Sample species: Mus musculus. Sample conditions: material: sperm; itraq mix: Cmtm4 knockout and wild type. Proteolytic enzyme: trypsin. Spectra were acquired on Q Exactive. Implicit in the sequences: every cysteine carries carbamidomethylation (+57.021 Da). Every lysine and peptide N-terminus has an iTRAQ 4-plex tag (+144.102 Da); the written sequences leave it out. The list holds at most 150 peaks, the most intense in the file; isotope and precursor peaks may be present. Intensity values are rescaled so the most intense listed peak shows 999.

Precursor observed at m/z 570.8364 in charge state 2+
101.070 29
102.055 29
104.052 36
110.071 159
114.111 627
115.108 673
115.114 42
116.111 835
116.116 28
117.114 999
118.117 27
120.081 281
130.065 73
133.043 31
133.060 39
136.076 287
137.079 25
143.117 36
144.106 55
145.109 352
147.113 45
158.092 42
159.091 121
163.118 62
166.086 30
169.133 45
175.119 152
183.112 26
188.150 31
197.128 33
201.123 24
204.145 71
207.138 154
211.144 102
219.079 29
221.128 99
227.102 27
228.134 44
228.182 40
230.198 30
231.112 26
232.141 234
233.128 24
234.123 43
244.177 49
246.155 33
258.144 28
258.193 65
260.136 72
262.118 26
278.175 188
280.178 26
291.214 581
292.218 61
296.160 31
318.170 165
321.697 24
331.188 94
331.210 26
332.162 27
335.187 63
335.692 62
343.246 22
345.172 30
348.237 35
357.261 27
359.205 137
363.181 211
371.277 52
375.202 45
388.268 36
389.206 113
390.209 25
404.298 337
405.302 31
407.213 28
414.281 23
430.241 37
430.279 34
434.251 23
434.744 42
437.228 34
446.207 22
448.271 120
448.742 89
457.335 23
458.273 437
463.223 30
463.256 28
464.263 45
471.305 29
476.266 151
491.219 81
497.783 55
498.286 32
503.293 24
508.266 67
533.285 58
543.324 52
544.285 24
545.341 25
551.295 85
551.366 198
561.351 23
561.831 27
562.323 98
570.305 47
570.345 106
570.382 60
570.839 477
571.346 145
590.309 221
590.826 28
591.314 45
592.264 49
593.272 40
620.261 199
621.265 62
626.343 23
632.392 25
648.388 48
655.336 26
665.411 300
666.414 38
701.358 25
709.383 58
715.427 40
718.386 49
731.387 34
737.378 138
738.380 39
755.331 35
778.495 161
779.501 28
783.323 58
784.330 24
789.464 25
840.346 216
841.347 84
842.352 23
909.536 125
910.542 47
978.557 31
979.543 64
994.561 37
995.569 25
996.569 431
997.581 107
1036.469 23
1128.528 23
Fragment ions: y(1) = 291.214; y(2) = 404.298; y(3) = 551.366; y(4) = 665.411; y(5) = 778.495; y(6) = 909.536; b(1) = 232.141; b(2) = 363.181; b(3) = 476.266; b(4) = 590.309; b(5) = 737.378; y(4)-NH3 = 648.388; b(2)-H2O = 345.172; a(1) = 204.145; a(2) = 335.187; a(3) = 448.271; a(5) = 709.383; prec-H2O^2+ = 561.831; prec-NH3^2+ = 562.323; prec^2+ = 570.839; internal LNF = 375.202; imm. M = 104.052; imm. F = 120.081; whole tag = 145.109; reporter = 114.111; reporter = 115.108; reporter = 115.114; reporter = 116.111; reporter = 116.116; reporter = 117.114; reporter isotope = 118.117; y(1) isotope = 292.218; y(2) isotope = 405.302; prec^2+ isotope = 571.346; b(4) isotope = 591.314; y(4) isotope = 666.414; b(5) isotope = 738.380; y(5) isotope = 779.501; y(6) isotope = 910.542
Proposed peptides:
- SMLNFLK (99%)
Chemical formula: C47[13C]6H89N11[15N]2O12S
Calculated monoisotopic mass: 1139.6616 Da
Precursor mass error: -3.0 ppm
Cleavages seen: 6 of 6
Measured neutral mass: 1139.658 Da